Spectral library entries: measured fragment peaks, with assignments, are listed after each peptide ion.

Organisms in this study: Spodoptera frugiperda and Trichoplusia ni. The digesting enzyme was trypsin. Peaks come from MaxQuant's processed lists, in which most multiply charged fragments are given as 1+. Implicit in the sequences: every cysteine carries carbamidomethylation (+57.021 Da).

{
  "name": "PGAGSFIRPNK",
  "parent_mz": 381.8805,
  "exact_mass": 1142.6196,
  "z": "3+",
  "peaks": {"110.072": 71, "120.081": [100, "imm. F"], "127.087": [15, "a2"], "129.066": 28, "129.102": [46, "y1-H2O"], "130.086": [34, "y1-NH3"], "145.061": 6, "147.113": [30, "y1"], "155.082": [25, "b2"], "159.113": 6, "166.061": 6, "169.134": 8, "171.149": 27, "175.119": 23, "183.149": 75, "186.087": [9, "int. GAG"], "195.113": 6, "199.144": 6, "207.112": 12, "209.105": 7, "210.124": 7, "211.144": 15, "212.103": 5, "216.098": [7, "int. AGS"], "219.149": 30, "226.119": [10, "b3"], "233.165": 5, "235.120": 16, "247.145": 7, "251.151": 12, "258.144": 7, "273.119": [5, "int. GAGS"], "274.119": 7, "283.139": [5, "b4"], "352.161": [6, "b5-H2O"], "358.208": [15, "y3"], "390.199": 5, "399.210": 8, "417.261": [7, "int. FIR"], "419.241": 11, "491.246": 15, "497.282": [11, "y4-NH3"], "499.295": 6, "514.311": [21, "y4"], "561.315": 5, "604.330": 18, "610.367": [11, "y5-NH3"], "615.287": 6, "627.396": [28, "y5"], "689.371": 8, "702.316": 36, "741.385": 11, "741.391": 32, "774.463": [38, "y6"], "786.382": 5, "790.418": 6, "801.384": 7, "838.443": 48, "861.493": [24, "y7"], "900.483": 6, "901.477": 11, "918.513": [50, "y8"], "935.496": 24, "989.548": [5, "y9"]}
}
Estimated confidence: 0.99

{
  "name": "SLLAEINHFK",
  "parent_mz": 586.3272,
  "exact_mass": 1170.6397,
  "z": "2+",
  "peaks": {"110.072": [25, "imm. H"], "120.081": [24, "imm. F"], "129.102": [11, "y1-H2O"], "130.086": [7, "y1-NH3"], "136.076": 11, "141.102": 9, "147.113": [11, "y1"], "157.134": [10, "int. LA-CO"], "166.086": 17, "169.097": 12, "169.134": 10, "173.129": [100, "a2"], "175.119": 10, "185.129": [9, "int. LA"], "185.165": 5, "197.129": 5, "199.181": [6, "int. LL-CO"], "200.138": [4, "int. IN-CO"], "201.087": [4, "int. AE"], "201.123": [52, "b2"], "227.176": [3, "int. LL"], "228.132": [5, "int. IN"], "232.140": 5, "234.145": 7, "244.165": 4, "252.109": [6, "int. NH"], "253.093": 6, "285.135": [8, "int. HF"], "294.181": [7, "y2"], "304.161": 7, "314.171": [5, "int. LAE"], "314.209": [10, "b3"], "325.186": 5, "362.137": 4, "365.193": [4, "int. INH"], "399.177": [3, "int. NHF"], "431.241": [12, "y3"], "434.263": 4, "480.221": 5, "494.234": [4, "int. EINH"], "515.310": 7, "528.254": [4, "y4-NH3"], "531.289": 5, "537.280": 7, "545.283": [9, "y4"], "565.271": 8, "570.265": 4, "658.369": [9, "y5"], "664.351": 5, "678.357": 16, "684.348": 5, "687.306": 5, "712.339": 7, "769.399": [5, "y6-H2O"], "770.385": [3, "y6-NH3"], "777.425": 9, "787.409": [13, "y6"], "825.417": 3, "841.422": [7, "y7-NH3"], "858.447": [27, "y7"], "888.460": 4, "905.483": 10, "971.532": [14, "y8"], "1004.553": 7}
}
Estimated confidence: 0.99